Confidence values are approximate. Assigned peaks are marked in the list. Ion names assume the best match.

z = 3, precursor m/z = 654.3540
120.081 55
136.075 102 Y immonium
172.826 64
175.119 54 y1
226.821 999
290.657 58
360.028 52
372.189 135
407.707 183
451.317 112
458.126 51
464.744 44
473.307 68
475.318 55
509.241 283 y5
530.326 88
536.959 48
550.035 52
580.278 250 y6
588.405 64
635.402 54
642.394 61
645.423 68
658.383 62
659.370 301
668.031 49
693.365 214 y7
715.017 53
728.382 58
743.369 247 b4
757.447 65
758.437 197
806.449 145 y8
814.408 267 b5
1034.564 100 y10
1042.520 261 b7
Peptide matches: {"(+304.21)-M(+15.99)GAYAIDLLLAGYGGR": 0.99}
PTMs: a TMTpro tag on the N-terminus and oxidation on M1 | Cleavages seen: 9 of 15 | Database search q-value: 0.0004 | Neutral mass: 1960.040 Da

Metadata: Protein cleavage by trypsin. Recorded on Orbitrap Fusion Lumos.